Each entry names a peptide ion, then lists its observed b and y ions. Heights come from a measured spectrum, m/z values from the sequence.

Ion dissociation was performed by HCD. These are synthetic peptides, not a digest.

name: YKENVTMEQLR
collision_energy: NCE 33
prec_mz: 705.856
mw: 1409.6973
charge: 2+
175.119	15 y1
288.203	4 y2
292.166	32 b2
416.262	10 y3
421.208	20 b3
535.251	3 b4
545.304	10 y4
624.324	38 y10^2
634.320	9 b5
676.345	18 y5
735.367	2 b6
777.392	78 y6
876.461	23 y7
990.504	48 y8
995.450	1 b8
1119.546	100 y9
1247.641	2 y10
//

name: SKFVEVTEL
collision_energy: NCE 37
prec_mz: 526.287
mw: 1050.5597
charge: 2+
132.102	100 y1
216.134	41 b2
261.145	9 y2
362.192	10 y3
363.203	31 b3
462.271	30 b4
591.314	50 b5
690.382	13 b6
791.430	7 b7
920.472	2 b8
//

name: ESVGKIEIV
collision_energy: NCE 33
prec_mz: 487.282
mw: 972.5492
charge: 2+
118.086	100 y1
217.082	19 b2
231.170	31 y2
316.150	1 b3
360.213	2 y3
473.297	2 y4
501.267	6 b5
601.392	6 y5
614.351	21 b6
658.413	42 y6
743.393	38 b7
757.482	13 y7
844.514	2 y8
856.477	7 b8
//

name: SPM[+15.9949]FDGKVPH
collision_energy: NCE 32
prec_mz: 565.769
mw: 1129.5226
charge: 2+
156.077	84 y1
185.092	12 b2
253.130	100 y2
332.127	6 b3
352.198	9 y3
400.208	5 y7^2
473.726	13 y8^2
479.196	4 b4
480.293	1 y4
488.234	3 b9^2
522.253	36 y9^2
537.314	15 y5
594.223	8 b5
651.244	2 b6
652.341	14 y6
779.339	7 b7
799.410	23 y7
878.408	14 b8
946.445	10 y8
//

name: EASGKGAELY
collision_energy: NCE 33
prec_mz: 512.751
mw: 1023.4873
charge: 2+
182.081	100 y1
201.087	8 b2
265.632	2 b6^2
295.165	13 y2
530.257	22 b6
601.294	6 b7
730.337	16 b8
737.383	7 y7
824.415	15 y8
843.421	10 b9
895.452	3 y9
//

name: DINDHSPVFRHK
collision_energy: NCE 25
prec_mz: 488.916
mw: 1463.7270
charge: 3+
147.113	3 y1
229.118	13 b2
343.161	2 b3
390.170	1 b7^2
392.235	3 y6^2
435.751	3 y7^2
440.273	1 y3
458.188	2 b4
504.280	13 y8^2
561.794	10 y9^2
587.341	9 y4
591.289	2 b10^2
595.247	1 b5
618.815	100 y10^2
659.818	9 b11^2
675.357	1 y11^2
682.279	3 b6
686.410	2 y5
783.462	7 y6
870.494	3 y7
//

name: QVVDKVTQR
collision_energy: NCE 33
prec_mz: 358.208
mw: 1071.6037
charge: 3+
175.119	27 y1
228.134	1 b2
303.178	14 y2
316.198	14 y5^2
373.711	16 y6^2
404.225	100 y3
423.246	7 y7^2
503.294	67 y4
631.389	18 y5
746.416	19 y6
845.484	1 y7
//

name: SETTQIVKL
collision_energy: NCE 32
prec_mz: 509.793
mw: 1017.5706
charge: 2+
132.102	11 y1
217.082	96 b2
260.197	100 y2
300.708	1 y5^2
318.130	15 b3
351.231	3 y6^2
359.265	31 y3
401.755	2 y7^2
419.177	3 b4
444.245	45 b8^2
472.349	19 y4
547.236	9 b5
600.408	21 y5
660.320	10 b6
701.456	37 y6
759.388	2 b7
802.503	91 y7
887.483	2 b8
931.546	3 y8
//

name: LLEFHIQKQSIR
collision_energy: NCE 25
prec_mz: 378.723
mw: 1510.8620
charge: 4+
175.119	10 y1
227.175	9 b2
252.150	4 y4^2
288.203	4 y2
316.198	6 y5^2
337.199	12 b8^3
375.235	36 y3
380.227	5 y6^2
386.224	18 y9^3
429.239	27 y10^3
436.769	20 y7^2
466.933	86 y11^3
503.294	35 y4
505.299	48 y8^2
578.833	100 y9^2
631.389	16 y5
640.345	5 b5
643.354	73 y10^2
759.447	14 y6
872.531	13 y7
1009.590	1 y8
//

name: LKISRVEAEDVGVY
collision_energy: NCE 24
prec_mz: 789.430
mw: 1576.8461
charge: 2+
182.081	9 y1
242.186	4 b2
281.150	6 y2
338.171	3 y3
355.270	1 b3
437.239	4 y4
513.801	1 b9^2
571.314	16 b10^2
620.848	27 b11^2
649.359	89 b12^2
697.472	3 b6
698.893	100 b13^2
732.888	1 y13^2
752.346	1 y7
826.515	5 b7
897.552	4 b8
1026.594	6 b9
1141.621	12 b10
1223.590	2 y11
1240.690	10 b11
1297.711	14 b12
1336.674	4 y12
//